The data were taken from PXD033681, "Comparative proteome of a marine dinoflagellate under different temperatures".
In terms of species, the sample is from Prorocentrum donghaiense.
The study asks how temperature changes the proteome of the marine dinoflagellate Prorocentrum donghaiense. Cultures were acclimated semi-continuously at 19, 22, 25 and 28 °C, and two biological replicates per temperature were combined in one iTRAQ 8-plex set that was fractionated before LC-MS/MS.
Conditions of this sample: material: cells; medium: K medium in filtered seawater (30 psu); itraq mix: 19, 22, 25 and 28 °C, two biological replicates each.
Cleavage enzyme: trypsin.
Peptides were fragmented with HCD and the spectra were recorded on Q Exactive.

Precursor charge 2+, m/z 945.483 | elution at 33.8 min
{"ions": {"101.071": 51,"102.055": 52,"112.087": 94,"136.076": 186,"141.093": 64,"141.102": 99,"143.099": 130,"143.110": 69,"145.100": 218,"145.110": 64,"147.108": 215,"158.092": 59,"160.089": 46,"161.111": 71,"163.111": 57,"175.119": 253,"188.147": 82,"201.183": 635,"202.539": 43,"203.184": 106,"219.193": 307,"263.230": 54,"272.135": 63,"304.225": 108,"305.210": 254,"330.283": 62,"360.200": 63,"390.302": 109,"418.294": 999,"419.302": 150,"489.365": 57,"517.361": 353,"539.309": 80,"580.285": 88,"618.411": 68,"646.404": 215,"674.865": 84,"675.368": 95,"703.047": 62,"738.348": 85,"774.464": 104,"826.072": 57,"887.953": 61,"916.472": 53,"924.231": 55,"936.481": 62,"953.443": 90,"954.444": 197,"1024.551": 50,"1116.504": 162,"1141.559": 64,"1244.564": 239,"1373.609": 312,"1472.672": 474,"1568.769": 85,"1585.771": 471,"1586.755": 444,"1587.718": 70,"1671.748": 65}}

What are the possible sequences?
(+304.21)-LVEQYSQSAGYANR (0.99)

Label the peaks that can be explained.
immonium Q 101.071, immonium E 102.055, immonium R-NH3 112.087, immonium Y 136.076, y1-NH3 158.092, y1 175.119, y2-NH3 272.135, cleaved tag 305.210, y3 360.200, a1 390.302, b1 418.294, a2 489.365, b2 517.361, y5 580.285, a3 618.411, b3 646.404, y7 738.348, b4 774.464, precursor-H2O++ 936.481, y9 953.443, b6 1024.551, y10 1116.504, y11 1244.564, y12 1373.609, y13 1472.672

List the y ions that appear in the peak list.
y1, y3, y5, y7, y9, y10, y11, y12 and y13.

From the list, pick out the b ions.
b1, b2, b3, b4 and b6.